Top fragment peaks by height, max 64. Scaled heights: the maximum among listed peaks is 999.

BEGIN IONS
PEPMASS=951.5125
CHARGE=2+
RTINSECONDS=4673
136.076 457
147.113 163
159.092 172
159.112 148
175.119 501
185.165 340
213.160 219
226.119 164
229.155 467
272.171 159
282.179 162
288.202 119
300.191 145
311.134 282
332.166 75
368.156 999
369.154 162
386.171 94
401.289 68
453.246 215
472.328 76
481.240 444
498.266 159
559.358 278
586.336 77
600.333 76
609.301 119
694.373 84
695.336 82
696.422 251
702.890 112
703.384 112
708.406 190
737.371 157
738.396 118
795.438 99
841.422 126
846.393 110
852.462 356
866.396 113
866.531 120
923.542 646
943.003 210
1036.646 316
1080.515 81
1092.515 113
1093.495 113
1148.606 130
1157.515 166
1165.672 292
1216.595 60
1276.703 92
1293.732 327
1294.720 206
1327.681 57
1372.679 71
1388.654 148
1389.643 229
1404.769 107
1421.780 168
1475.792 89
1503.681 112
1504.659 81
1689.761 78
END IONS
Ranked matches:
- [Gln->pyro-Glu]-QAQGLQQELGGLHSALLR: almost certain, 99%
Calculated mass: 1901.0119 Da | Mass error: -0.8 ppm | Cleavages seen: 14 of 17 | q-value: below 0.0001 | Protein's organism: Mus musculus | Measured neutral mass: 1901.010 Da | Order taken from the database: Q1-Q3, G11-L12
Fragment ions: 175.119 -> y1, 288.202 -> y2, 311.134 -> b3, 368.156 -> b4, 386.171 -> internal QQE, 401.289 -> y3, 453.246 -> a5, 472.328 -> y4, 481.240 -> b5, 559.358 -> y5, 609.301 -> b6, 696.422 -> y6, 702.890 -> y13-NH3 2+, 737.371 -> b7, 866.396 -> b8, 866.531 -> y8, 923.542 -> y9, 943.003 -> prec-NH3 2+, 1036.646 -> y10, 1165.672 -> y11, 1276.703 -> y12-NH3, 1293.732 -> y12, 1404.769 -> y13-NH3, 1421.780 -> y13

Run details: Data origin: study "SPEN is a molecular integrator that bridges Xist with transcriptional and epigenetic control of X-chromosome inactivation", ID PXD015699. The origin of the sample is Mus musculus. The sample: material: nuclear extract; extract: GFP-trap immunoprecipitate. The sample was digested using trypsin. The measurements used Q Exactive HF-X as the mass spectrometer and HCD for fragmentation.